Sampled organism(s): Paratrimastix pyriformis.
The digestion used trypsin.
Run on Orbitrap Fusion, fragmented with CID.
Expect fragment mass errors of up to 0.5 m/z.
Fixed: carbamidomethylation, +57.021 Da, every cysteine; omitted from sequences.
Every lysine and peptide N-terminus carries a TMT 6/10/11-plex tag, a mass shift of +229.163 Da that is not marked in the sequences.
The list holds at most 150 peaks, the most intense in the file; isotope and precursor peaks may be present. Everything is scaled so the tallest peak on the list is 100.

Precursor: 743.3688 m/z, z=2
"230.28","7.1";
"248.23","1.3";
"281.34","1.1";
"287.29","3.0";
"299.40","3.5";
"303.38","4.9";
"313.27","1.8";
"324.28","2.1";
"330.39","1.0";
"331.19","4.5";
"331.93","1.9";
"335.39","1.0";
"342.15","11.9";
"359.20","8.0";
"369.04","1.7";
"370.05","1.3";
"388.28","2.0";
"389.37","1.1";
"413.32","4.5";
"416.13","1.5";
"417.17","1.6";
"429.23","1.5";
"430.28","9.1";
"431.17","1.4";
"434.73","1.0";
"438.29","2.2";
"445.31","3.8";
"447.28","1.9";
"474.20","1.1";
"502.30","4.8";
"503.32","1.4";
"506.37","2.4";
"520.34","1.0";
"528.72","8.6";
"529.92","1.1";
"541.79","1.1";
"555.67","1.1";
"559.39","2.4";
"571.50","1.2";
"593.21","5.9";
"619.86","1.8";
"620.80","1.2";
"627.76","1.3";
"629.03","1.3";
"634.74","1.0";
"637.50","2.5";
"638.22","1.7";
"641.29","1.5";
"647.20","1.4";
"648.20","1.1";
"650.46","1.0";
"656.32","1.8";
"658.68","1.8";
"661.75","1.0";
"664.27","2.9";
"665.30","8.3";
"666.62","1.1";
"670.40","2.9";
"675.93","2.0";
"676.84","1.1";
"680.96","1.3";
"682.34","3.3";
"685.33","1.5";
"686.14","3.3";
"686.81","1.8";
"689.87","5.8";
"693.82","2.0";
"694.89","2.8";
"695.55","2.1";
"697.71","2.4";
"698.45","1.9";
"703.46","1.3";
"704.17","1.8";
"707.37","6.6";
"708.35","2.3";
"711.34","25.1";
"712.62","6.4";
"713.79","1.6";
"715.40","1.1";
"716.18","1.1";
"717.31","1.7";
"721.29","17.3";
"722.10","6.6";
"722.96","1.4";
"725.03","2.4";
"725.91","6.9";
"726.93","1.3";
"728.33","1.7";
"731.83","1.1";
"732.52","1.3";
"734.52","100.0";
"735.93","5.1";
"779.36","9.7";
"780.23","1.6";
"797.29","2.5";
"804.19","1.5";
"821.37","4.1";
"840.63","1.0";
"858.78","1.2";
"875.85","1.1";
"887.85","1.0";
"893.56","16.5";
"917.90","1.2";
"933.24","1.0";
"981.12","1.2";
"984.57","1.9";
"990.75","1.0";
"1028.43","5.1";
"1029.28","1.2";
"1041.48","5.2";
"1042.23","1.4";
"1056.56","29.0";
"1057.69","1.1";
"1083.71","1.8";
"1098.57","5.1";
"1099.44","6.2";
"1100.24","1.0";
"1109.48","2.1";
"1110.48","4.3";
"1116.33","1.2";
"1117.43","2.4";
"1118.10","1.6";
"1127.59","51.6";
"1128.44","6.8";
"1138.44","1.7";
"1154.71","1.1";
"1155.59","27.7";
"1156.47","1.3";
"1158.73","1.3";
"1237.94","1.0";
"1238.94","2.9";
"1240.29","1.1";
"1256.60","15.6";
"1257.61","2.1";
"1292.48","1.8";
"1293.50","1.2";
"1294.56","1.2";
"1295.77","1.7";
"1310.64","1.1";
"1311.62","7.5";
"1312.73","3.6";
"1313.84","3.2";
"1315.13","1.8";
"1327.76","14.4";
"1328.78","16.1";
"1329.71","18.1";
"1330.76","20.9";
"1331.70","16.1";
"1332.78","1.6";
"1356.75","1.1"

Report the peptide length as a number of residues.
The peptide is 12 residues long.

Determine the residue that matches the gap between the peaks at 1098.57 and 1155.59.
The gap amounts to 57.02; the matching residue is glycine (G) at residue mass 57.02.

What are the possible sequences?
TGGGYNNYAPSR 99%

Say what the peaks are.
a1 303.38
b1 331.19
y3-NH3 342.15
y3 359.20
b2 388.28
y4-NH3 413.32
y4 430.28
y4 iso1 431.17
b3 445.31
b4 502.30
b4 iso1 503.32
y5 593.21
a5 637.50
b5 665.30
y6 707.37
y6 iso1 708.35
prec-H2O^2 734.52
b6 779.36
b6 iso1 780.23
y7 821.37
b7 893.56
y9 1041.48
b8 1056.56
b8 iso1 1057.69
y10 1098.57
b9-H2O 1109.48
b9-NH3 1110.48
b9 1127.59
b9 iso1 1128.44
y11 1155.59
y11 iso1 1156.47
b11 1311.62
b11 iso1 1312.73

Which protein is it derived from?
Uncharacterized protein (PAPYR_1209, A0ABQ8USE7), residues 61 to 72.

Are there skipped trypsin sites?
There are none.

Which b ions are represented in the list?
b1, b2, b3, b4, b5, b6, b7, b8, b9 and b11.